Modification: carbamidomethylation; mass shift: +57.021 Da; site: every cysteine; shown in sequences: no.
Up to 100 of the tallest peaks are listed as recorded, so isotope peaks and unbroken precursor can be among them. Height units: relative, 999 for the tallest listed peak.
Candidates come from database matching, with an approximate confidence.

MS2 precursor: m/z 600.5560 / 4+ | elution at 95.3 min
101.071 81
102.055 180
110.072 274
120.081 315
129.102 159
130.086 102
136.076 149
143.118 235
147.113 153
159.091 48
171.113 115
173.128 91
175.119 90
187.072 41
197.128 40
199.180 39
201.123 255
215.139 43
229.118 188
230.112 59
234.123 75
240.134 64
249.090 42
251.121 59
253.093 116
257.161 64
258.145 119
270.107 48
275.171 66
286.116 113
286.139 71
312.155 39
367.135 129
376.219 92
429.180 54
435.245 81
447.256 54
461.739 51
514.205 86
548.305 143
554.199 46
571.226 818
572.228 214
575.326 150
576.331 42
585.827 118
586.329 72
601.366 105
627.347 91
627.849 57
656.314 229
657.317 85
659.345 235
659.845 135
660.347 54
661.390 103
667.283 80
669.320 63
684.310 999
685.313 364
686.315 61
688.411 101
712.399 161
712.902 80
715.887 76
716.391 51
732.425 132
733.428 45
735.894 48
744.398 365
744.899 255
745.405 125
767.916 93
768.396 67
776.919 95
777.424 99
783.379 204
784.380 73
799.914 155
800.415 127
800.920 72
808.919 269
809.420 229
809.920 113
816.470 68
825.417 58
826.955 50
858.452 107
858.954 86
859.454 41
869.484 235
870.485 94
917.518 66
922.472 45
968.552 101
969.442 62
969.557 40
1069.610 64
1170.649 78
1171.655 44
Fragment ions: y1 at 147.113, y2 at 275.171, y3 at 376.219, y4 at 447.256, y5 at 548.305, y6 at 661.390, y7 at 732.425, y8 at 869.484, y8^2 at 435.245, y9 at 968.552, y11 at 1170.649, y11^2 at 585.827, y12^2 at 659.345, y13^2 at 715.887, y14^2 at 744.398, y15^2 at 808.919, y16^2 at 858.452, b2 at 253.093, b3 at 367.135, b4 at 514.205, b5 at 571.226, b5^2 at 286.116, b6 at 684.310, b7 at 783.379, b9 at 969.442, y1-18 at 129.102, y1-17 at 130.086, y2-18 at 257.161, y2-17 at 258.145, y12-64^2 at 627.347, y14-64^2 at 712.399, y15-64^2 at 776.919, y15-18^2 at 799.914, b4-17^2 at 249.090, b5-17 at 554.199, b6-17 at 667.283, a6 at 656.314, int(GI-28) at 143.118, int(GI) at 171.113, int(TV-28) at 173.128, int(EG) at 187.072, int(IT-18) at 197.128, int(TV) at 201.123, int(IT) at 215.139, int(VE) at 229.118, int(TQ) at 230.112, int(VEG) at 286.139, imm. Q at 101.071, imm. E at 102.055, imm. H at 110.072, imm. F at 120.081, b5+i at 572.228, y11^2+i at 586.329, y12-64^2+i at 627.849, a6+i at 657.317, y12^2+i at 659.845, y12^2+2i at 660.347, b6+i at 685.313, b6+2i at 686.315, y14-64^2+i at 712.902, y13^2+i at 716.391, y7+i at 733.428, y14^2+i at 744.899, y14^2+2i at 745.405, y15-64^2+i at 777.424, b7+i at 784.380, y15-18^2+i at 800.415, y15-18^2+2i at 800.920, y15^2+i at 809.420, y15^2+2i at 809.920, y16^2+i at 858.954, y16^2+2i at 859.454, y8+i at 870.485, y9+i at 969.557, y11+i at 1171.655
Likeliest peptide: HDNFGIVEGLM(ox)TTVHAITATQK
Probability: 0.99
Competing matches: nothing close
Modified residues: oxidation on M11
Calculated monoisotopic mass: 2398.1951 Da
Precursor mass error: -0.1 ppm
Backbone bonds with an ion: 19 of 21
From protein: Glyceraldehyde-3-phosphate dehydrogenase (GAPDH, P04406)
Species: Homo sapiens
Observed mass: 2398.195 Da
Residues whose order the peaks leave open: H1-D2

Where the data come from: Species of origin: Homo sapiens. Recorded for this sample: material: saliva; clinical group: healthy; fraction: 8. The experiment used HCD for fragmentation.